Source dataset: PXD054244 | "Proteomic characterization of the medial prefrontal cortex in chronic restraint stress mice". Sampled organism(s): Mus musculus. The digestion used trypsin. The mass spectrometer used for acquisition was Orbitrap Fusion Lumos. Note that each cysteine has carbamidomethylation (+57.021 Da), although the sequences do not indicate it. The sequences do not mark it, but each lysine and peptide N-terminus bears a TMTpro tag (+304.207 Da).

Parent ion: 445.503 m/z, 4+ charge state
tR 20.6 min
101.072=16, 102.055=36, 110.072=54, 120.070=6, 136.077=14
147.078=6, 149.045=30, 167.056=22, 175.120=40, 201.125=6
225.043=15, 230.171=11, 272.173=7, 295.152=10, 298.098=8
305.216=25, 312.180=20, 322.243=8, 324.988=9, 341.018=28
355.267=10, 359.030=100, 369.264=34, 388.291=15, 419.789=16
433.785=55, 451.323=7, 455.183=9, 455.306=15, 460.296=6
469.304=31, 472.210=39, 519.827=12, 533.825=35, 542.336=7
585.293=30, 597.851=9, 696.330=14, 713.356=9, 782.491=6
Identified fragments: 175.120 = y1; 312.180 = y2; 472.210 = y3; 585.293 = y4; 713.356 = y5; 369.264 = b1^2; 433.785 = b2^2; 469.304 = b3^2; 533.825 = b4^2; 597.851 = b5^2; 295.152 = y2-17; 455.183 = y3-17; 696.330 = y5-17; 460.296 = b3-18^2; 298.098 = int. CH; 101.072 = imm Q; 102.055 = imm E; 110.072 = imm H; 305.216 = intact tag
Best hit: KEAEQLCHR
Match confidence: confident
Theoretical neutral mass: 1777.9754 Da
Share of listed intensity explained: 58%
Measured neutral mass: 1777.983 Da
Order not shown by the fragments: none